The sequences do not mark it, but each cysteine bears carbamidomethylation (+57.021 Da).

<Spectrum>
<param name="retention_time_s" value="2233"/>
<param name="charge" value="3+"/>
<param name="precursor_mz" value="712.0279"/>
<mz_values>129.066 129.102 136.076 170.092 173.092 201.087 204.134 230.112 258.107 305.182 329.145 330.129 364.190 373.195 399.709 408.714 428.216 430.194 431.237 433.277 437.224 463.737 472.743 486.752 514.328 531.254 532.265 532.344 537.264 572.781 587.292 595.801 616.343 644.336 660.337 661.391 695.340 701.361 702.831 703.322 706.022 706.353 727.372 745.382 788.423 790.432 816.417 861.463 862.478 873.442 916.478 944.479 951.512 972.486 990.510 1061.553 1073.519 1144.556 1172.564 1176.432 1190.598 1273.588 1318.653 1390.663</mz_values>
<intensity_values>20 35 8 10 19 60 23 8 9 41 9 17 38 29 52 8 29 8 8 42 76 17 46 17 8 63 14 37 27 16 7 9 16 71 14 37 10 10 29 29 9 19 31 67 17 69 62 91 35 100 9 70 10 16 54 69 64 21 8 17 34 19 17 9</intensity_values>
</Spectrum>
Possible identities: {"RSASELTAGAEAEAEEVKTGK": "very high, 99%"}
PTMs: none
Calculated mass: 2133.0550 Da
Intensity explained: 90%
Protein: Testis-specific Y-encoded-like protein 1 (TSPYL1, Q9H0U9)
Residues: 139-159
Organism: Homo sapiens
Observed mass: 2133.062 Da
Order not fixed by the main ion series: R1-E5, G20-K21
Interpreted peaks:
129.066,int(AG)
129.102,y1-H2O
173.092,int(TA)
201.087,int(AE)
204.134,y2
230.112,int(TAG)
258.107,int(GAE)
305.182,y3
329.145,int(AGAE)
330.129,int(EAE)
364.190,b7-H2O^2
373.195,b7^2
399.709,b8-H2O^2
408.714,b8^2
428.216,b9-H2O^2
431.237,y8^2
433.277,y4
437.224,b9^2
463.737,b10-H2O^2
472.743,b10^2
486.752,y9-H2O^2
514.328,y5-H2O
531.254,b5
532.344,y5
537.264,b11^2
572.781,b12^2
587.292,y11-NH3^2
595.801,y11^2
616.343,a6
644.336,b6
661.391,y6
695.340,y14^2
706.022,parent-H2O^3
706.353,parent-NH3^3
727.372,b7-H2O
745.382,b7
788.423,a8
790.432,y7
816.417,b8
861.463,y8
873.442,b9
916.478,a10
944.479,b10
972.486,y9-H2O
990.510,y9
1061.553,y10
1073.519,b11
1144.556,b12
1172.564,y11-H2O
1190.598,y11
1273.588,b13
1318.653,y13

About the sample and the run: Sample source (organism): Homo sapiens. Method used for fragmentation: HCD.